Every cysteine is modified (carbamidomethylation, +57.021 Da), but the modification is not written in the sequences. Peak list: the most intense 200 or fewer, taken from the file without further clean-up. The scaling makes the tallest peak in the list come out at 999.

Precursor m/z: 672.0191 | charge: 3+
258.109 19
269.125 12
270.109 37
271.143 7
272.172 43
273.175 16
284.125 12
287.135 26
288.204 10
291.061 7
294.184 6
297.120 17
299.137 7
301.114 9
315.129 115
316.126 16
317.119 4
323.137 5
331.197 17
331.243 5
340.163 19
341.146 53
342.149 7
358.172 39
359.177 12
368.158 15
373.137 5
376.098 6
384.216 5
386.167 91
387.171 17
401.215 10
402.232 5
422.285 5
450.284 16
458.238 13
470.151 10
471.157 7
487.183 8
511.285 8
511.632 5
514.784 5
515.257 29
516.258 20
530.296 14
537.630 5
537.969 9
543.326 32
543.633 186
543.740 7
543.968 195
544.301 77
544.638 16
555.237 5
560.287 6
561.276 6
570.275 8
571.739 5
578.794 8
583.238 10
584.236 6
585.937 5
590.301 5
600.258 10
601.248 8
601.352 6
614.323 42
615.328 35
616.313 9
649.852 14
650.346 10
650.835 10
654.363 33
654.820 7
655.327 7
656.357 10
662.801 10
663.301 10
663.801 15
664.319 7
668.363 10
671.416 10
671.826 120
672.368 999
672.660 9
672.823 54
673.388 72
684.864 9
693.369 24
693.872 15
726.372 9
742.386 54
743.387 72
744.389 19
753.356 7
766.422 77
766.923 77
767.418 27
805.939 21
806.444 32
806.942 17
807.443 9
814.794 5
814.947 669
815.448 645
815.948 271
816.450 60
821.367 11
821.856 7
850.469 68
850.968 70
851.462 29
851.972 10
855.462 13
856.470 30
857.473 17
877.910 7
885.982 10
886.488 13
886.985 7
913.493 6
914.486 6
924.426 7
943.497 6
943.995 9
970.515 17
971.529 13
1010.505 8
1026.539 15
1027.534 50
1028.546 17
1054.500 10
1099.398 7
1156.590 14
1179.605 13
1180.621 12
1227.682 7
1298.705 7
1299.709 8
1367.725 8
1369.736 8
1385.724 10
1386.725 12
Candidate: GADAAPPVRPPAGGAQAGAASPK
Estimated confidence: 0.90
Calculated monoisotopic mass: 2013.0392 Da
Share of listed intensity explained: 46%
Bonds covered: 10 of 22
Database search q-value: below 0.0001
From protein: Serine/threonine protein kinase (MXAN_0871, Q1DDZ1)
Residues: 455-477
Residues whose order the peaks leave open: G1-A2, P7-V8, P10-A17, G18-A19, S21-K23
Labelled peaks: 331.197 is y3 +SPK, 402.232 is y4 +A, 530.296 is y6 +GA, 1179.605 is y14, 590.301 is y14^2, 668.363 is y15^2 +R, 766.422 is y17^2 +PV, 814.947 is y18^2 +P, 850.469 is y19^2 +A, 885.982 is y20^2 +A, 943.497 is y21^2 +D, 315.129 is b4, 386.167 is b5 +A, 805.939 is y18-H2O^2, 806.444 is y18-NH3^2, 970.515 is y22-NH3^2, 297.120 is b4-H2O, 368.158 is b5-H2O, 458.238 is b10-NH3^2, 287.135 is a4, 358.172 is a5, 258.109 is internal ADA, 294.184 is internal PPV, 450.284 is internal PPVR, 359.177 is a5 M+1, 387.171 is b5 M+1, 766.923 is y17^2 M+1, 767.418 is y17^2 M+2, 806.942 is y18-NH3^2 M+1, 807.443 is y18-NH3^2 M+2, 815.448 is y18^2 M+1, 815.948 is y18^2 M+2, 816.450 is y18^2 M+3, 850.968 is y19^2 M+1, 851.462 is y19^2 M+2, 886.488 is y20^2 M+1, 886.985 is y20^2 M+2, 943.995 is y21^2 M+1
Another precursor seems to contribute: DAEGNIQVNEPR/2 at m/z 671.33, with 272.172 is y2, 373.137 is b4, 401.215 is y3, 515.257 is y4, 600.258 is b6, 614.323 is y5, 742.386 is y6, 855.462 is y7, 1026.539 is y9

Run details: Sample: Myxococcus xanthus DK 1622. The sample: strain: DK1622 background; material: cells. Peptides were produced with trypsin as the protease. The instrument in this experiment was Orbitrap Exploris 480; ions were fragmented by HCD.